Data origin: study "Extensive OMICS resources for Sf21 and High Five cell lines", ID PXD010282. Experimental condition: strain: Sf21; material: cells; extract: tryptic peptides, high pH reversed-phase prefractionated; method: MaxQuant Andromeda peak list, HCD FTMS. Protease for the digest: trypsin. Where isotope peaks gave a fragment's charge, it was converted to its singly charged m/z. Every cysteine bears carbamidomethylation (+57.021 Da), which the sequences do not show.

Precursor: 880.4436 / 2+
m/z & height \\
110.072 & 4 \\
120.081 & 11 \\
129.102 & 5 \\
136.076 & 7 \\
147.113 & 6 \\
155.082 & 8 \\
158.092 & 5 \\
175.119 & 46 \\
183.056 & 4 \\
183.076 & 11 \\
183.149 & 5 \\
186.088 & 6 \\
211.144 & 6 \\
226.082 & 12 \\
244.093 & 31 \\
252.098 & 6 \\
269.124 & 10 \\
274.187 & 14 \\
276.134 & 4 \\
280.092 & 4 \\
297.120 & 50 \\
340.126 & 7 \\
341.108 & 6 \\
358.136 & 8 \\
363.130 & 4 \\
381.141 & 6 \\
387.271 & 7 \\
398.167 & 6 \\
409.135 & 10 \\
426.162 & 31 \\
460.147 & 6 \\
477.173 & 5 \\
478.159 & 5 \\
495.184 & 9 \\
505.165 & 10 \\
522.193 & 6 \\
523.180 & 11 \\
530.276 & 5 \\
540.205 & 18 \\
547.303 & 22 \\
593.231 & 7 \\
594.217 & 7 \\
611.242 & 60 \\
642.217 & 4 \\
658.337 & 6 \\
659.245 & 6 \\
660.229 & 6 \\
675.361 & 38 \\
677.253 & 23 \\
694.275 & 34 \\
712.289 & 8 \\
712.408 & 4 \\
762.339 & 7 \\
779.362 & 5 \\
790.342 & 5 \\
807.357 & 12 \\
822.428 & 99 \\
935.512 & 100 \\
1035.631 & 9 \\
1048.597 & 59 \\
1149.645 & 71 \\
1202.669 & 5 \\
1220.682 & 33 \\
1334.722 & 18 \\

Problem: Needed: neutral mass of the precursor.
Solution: Result 1758.873 Da; calc: (m/z − 1.00728) × 2.

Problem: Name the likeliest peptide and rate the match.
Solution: (pyro)-QANENATLLFQCLVR 99%

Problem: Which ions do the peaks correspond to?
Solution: immonium F = 120.081, a2+ = 155.082, y1-NH3+ = 158.092, y1+ = 175.119, b2+ = 183.076, internal-AN = 186.088, internal-NE-H2O = 226.082, internal-NE = 244.093, a3+ = 269.124, y2+ = 274.187, internal-FQ = 276.134, b3-NH3+ = 280.092, b3+ = 297.120, internal-NEN-H2O = 340.126, internal-NEN = 358.136, y3+ = 387.271, a4+ = 398.167, b4-NH3+ = 409.135, b4+ = 426.162, b5-H2O+ = 522.193, b5-NH3+ = 523.180, y4-NH3+ = 530.276, b5+ = 540.205, y4+ = 547.303, b6-H2O+ = 593.231, b6-NH3+ = 594.217, b6+ = 611.242, y5-NH3+ = 658.337, y5+ = 675.361, b7-H2O+ = 694.275, b7+ = 712.289, b8-H2O+ = 807.357, y6+ = 822.428, y7+ = 935.512, y8+ = 1048.597, y9+ = 1149.645, y10-H2O+ = 1202.669, y10+ = 1220.682, y11+ = 1334.722

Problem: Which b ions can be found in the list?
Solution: b2, b3, b4, b5, b6 and b7.